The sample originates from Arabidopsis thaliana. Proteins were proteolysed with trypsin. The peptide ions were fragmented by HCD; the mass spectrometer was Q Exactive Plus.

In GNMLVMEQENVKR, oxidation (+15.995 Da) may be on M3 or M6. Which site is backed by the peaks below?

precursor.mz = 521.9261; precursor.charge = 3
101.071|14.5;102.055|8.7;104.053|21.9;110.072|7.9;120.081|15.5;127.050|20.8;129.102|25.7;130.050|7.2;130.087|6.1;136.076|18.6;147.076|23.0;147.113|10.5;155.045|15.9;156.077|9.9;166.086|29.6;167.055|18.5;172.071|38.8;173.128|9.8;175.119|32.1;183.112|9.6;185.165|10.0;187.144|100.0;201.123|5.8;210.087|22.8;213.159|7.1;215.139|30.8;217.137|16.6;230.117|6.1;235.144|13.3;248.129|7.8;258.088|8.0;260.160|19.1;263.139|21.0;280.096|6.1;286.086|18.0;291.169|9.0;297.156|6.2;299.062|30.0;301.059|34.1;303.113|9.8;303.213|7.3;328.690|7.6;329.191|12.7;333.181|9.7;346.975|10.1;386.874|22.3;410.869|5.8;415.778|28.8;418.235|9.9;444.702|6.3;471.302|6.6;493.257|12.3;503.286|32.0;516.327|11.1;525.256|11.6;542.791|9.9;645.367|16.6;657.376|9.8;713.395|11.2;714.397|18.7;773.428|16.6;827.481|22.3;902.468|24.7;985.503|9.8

b_3 at 303.113 and y_8++ at 525.256: consistent with M6, not with M3. GNMLVM(ox)EQENVKR, with M6 as the site.

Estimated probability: 0.99
Fragment assignments: 101.071 [imm. Q], 102.055 [imm. E], 104.053 [imm. M], 155.045 [b_2-NH3], 172.071 [b_2], 175.119 [y_1], 286.086 [b_3-NH3], 303.113 [b_3], 303.213 [y_2], 493.257 [y_8-CH4SO++], 516.327 [y_4], 525.256 [y_8++], 645.367 [y_5], 773.428 [y_6], 902.468 [y_7], 985.503 [y_8-CH4SO]